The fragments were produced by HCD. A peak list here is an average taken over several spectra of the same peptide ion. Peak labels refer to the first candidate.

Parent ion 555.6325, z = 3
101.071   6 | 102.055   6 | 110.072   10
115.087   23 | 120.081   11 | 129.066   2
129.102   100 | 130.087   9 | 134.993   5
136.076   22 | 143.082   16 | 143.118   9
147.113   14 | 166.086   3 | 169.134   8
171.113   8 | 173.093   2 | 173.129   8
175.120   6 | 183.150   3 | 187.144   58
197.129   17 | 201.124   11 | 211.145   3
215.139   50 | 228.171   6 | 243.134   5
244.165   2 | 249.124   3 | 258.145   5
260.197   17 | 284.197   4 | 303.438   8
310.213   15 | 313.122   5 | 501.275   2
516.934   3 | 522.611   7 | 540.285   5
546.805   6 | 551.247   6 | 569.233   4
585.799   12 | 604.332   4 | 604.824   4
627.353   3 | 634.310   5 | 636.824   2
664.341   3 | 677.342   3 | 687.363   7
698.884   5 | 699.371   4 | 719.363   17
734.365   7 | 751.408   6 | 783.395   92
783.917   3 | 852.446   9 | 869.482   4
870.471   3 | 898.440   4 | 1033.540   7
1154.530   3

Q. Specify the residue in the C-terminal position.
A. Phenylalanine, F.

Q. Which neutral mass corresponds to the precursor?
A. The value is 1663.876 Da, the product of (m/z − 1.00728) and 3.

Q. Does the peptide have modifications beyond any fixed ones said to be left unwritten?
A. Yes, it carries oxidation on M13.

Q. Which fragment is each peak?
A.
- y(1)+, 166.086
- y(2)+, 313.122
- y(4)+, 540.285
- y(5)+, 677.342
- y(6)+, 734.365
- y(9)+, 1154.530
- y(10)++, 634.310
- y(12)++, 719.363
- y(13)+++, 522.611
- b(2)+, 228.171
- b(11)++, 627.353
- y(2)-CH4SO+, 249.124
- y(12)-CH4SO++, 687.363
- b(2)-NH3+, 211.145
- int GIL, 284.197
- immonium Q, 101.071
- immonium E, 102.055
- immonium H, 110.072
- immonium F, 120.081
- immonium Y, 136.076

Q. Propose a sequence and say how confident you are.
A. VKGILEQYGHKVM(+15.99)F (99%)